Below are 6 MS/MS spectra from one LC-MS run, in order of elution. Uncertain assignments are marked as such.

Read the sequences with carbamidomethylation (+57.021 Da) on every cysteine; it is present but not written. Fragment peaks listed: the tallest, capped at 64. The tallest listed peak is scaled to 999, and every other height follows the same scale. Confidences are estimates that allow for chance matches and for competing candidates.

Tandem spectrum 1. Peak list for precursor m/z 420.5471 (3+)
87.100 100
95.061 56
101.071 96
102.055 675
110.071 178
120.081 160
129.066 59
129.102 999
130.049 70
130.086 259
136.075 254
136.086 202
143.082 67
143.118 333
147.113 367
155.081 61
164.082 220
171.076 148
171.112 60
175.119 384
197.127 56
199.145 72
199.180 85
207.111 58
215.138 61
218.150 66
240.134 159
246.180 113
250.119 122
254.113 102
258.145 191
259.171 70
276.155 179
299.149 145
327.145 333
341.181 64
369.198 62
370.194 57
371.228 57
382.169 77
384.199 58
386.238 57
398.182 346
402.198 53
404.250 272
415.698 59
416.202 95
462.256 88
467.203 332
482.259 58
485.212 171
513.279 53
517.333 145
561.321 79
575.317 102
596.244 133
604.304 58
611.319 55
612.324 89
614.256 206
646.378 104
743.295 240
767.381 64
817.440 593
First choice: [Delta:H(2)C(2)]-HYASEEIKEK
Certainty: 0.90
PTMs: an acetaldehyde adduct on the N-terminus
Theoretical neutral mass: 1258.6194 Da
Source protein: Spectrin beta chain, non-erythrocytic 1 (Sptbn1, Q62261)
Position in protein: 1982-1991
Species: Mus musculus
Annotated peaks:
- 129.10: y1-H2O
- 102.06: E immonium
- 147.11: y1
- 398.18: b3
- 327.15: b2
- 467.20: b4-H2O
- 404.25: y3
- 130.09: y1-NH3
- 136.08: Y immonium
- 743.30: b6
- 164.08: b1
- 614.26: b5
- 136.09: a1
- 258.15: y2-H2O
- 276.16: y2
- 110.07: H immonium
- 485.21: b4
- 517.33: y4
- 299.15: a2
- 596.24: b5-H2O
- 646.38: y5
- 259.17: y4++
- 386.24: y3-H2O
- 371.23: int EIK

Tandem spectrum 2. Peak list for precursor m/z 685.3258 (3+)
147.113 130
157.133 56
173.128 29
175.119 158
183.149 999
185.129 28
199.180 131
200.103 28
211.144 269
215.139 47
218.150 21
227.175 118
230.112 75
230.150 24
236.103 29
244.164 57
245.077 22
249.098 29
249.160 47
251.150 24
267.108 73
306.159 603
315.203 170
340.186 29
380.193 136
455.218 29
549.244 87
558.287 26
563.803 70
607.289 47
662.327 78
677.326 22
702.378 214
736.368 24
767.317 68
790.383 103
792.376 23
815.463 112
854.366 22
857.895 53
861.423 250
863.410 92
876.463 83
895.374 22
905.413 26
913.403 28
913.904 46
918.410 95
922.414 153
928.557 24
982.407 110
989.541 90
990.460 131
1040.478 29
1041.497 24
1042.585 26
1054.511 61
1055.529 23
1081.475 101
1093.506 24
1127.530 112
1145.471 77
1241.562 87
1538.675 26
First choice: [Delta:H(2)C(2)]-ALEDETKNHEAQIQDMR
Certainty: 0.85
Competing matches: something unlisted (confidence 0.15)
PTMs: an acetaldehyde adduct on the N-terminus
Theoretical neutral mass: 2052.9535 Da
Source protein: Myosin-10 (Myh10, Q61879)
Position in protein: 1182-1198
Species: Mus musculus
Annotated peaks:
- 183.15: a2
- 306.16: y2
- 211.14: b2
- 861.42: y7
- 175.12: y1
- 922.41: y15++
- 990.46: y8
- 1127.53: y9
- 790.38: y6
- 549.24: y4
- 1241.56: y10
- 662.33: y5
- 267.11: int HE
- 857.90: y14++
- 913.90: y15-NH3++
- 249.10: int HE-H2O
- 455.22: b4
- 340.19: b3
- 200.10: int AQ
- 913.40: y15-H2O++
- 230.15: int TK
- 245.08: int ED

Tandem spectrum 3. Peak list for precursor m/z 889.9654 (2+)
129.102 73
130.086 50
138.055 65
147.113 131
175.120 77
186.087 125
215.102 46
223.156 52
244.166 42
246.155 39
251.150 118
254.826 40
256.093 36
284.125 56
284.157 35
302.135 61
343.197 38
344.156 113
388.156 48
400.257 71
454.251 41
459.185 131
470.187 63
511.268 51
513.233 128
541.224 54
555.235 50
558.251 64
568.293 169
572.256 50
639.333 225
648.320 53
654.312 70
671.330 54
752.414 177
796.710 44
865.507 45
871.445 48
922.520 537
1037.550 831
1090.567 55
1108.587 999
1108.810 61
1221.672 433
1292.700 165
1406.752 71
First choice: VDSANALAN[Deamidated]GLIAGGHAAR
Certainty: 0.99
PTMs: deamidation on N9
Theoretical neutral mass: 1777.9071 Da
Source protein: Spectrin beta chain (Sptbn2, Q68FG2)
Position in protein: 1751-1769
Species: Mus musculus
Annotated peaks:
- 1108.59: y12
- 1037.55: y11
- 922.52: y10
- 1221.67: y13
- 639.33: y7
- 752.41: y8
- 568.29: y6
- 1292.70: y14
- 186.09: int AN
- 344.16: int SANA
- 175.12: y1
- 1406.75: y15
- 654.31: b7-NH3
- 558.25: b6
- 470.19: b5-NH3
- 302.14: b3
- 284.13: b3-H2O
- 671.33: b7
- 541.22: b6-NH3
- 511.27: y5
- 215.10: b2
- 865.51: y9
- 454.25: y4
- 246.16: y2

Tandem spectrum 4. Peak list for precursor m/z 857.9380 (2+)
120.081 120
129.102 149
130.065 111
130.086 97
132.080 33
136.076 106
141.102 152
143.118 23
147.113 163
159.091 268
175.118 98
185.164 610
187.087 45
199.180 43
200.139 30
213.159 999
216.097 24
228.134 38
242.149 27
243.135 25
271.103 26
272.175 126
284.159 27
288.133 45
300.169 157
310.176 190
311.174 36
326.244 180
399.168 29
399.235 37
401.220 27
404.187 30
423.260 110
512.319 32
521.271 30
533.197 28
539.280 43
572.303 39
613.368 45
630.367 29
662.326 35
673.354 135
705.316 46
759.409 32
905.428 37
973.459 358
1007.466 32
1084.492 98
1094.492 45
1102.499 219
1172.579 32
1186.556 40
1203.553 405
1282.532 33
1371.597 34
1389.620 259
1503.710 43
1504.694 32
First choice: VIIWTEN[Deamidated]GQSYIYK
Certainty: 0.85
Competing matches: VIIWTENGQ[Deamidated]SYIYK (confidence 0.15)
The peaks do not settle the modification site.
PTMs: deamidation on N7
Theoretical neutral mass: 1713.8614 Da
Source protein: WD repeat-containing protein 7 (Wdr7, Q920I9)
Position in protein: 271-284
Species: Mus musculus
Annotated peaks (first sequence):
- 213.16: b2
- 185.16: a2
- 1203.55: y10
- 973.46: y8
- 159.09: W immonium
- 1389.62: y11
- 1102.50: y9
- 310.18: y2
- 326.24: b3
- 147.11: y1
- 300.17: int IW
- 129.10: y1-H2O
- 673.35: y5
- 272.18: int IW-CO
- 423.26: y3
- 136.08: Y immonium
- 1084.49: y9-H2O
- 130.09: y1-NH3
- 288.13: int WT
- 613.37: b5
- 512.32: b4
- 401.22: int IWT
- 216.10: int QS

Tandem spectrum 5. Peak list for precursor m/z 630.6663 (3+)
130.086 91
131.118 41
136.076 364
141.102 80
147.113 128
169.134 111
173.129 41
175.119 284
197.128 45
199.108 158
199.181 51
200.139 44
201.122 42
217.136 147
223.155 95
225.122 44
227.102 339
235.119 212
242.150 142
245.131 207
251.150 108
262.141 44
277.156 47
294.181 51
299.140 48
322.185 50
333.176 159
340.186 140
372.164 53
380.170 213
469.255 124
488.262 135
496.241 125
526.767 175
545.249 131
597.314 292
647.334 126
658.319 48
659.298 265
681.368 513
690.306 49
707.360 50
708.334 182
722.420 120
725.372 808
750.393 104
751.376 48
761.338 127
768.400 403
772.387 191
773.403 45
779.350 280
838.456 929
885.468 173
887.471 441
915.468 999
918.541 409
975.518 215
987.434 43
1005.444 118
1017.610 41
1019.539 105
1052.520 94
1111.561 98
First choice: [Delta:H(2)C(2)]-RAQLADSFHLQQFFR
Certainty: 0.60
Competing matches: something unlisted (confidence 0.40)
Annotated peaks:
- 915.47: b8
- 838.46: y6
- 725.37: y5
- 681.37: b6
- 887.47: a8
- 768.40: b7
- 597.31: y4
- 175.12: y1
- 975.52: y7
- 526.77: b9++
- 242.15: int QL
- 488.26: y7++
- 647.33: b11++
- 469.26: y3
- 251.15: int HL
- 750.39: b7-H2O
- 223.16: int HL-CO
- 1052.52: b9
- 372.16: int SFH
- 322.19: y2
- 751.38: b7-NH3

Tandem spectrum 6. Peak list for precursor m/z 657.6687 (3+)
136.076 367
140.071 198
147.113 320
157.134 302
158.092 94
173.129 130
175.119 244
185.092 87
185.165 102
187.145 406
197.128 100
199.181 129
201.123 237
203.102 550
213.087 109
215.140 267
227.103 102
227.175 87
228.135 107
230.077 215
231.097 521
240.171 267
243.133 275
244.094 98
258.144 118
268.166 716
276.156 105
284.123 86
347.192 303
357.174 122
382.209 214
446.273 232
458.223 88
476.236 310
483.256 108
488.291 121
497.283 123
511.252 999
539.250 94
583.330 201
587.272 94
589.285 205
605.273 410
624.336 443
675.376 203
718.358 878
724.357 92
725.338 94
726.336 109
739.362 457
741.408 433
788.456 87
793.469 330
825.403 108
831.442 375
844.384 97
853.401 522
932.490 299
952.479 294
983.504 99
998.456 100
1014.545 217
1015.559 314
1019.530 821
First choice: [Delta:H(2)C(2)]-LQNELDNVSTLLEEAEK
Certainty: 0.90
PTMs: an acetaldehyde adduct on the N-terminus
Theoretical neutral mass: 1969.9844 Da
Source protein: Myosin-10 (Myh10, Q61879)
Position in protein: 1285-1301
Species: Mus musculus
Annotated peaks:
- 511.25: b4
- 718.36: y6
- 1019.53: y9
- 268.17: b2
- 853.40: b7
- 739.36: b6
- 624.34: b5
- 605.27: y5
- 187.15: int TL-CO
- 831.44: y7
- 147.11: y1
- 476.24: y4
- 347.19: y3
- 932.49: y8
- 952.48: b8
- 243.13: int EL
- 215.14: int TL
- 240.17: a2
- 230.08: int DN
- 382.21: b3
- 199.18: int LL-CO
- 357.17: int NEL
- 258.14: y2-H2O
- 483.26: a4
- 276.16: y2
- 197.13: int TL-H2O
- 244.09: int NE
- 587.27: y5-H2O
- 458.22: y4-H2O
- 227.18: int LL

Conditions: Sample origin: Mus musculus. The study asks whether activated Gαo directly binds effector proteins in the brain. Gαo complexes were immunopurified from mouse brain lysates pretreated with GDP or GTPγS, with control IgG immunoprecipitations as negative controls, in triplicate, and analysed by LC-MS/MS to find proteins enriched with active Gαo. Conditions of this sample: material: whole brain lysate immunoprecipitate; treatment: anti-Gαo IP, GDP; dose: 100 µM nucleotide; extract: gel plug in-gel tryptic digest. Enzyme: trypsin. The instrument used was Q Exactive Plus.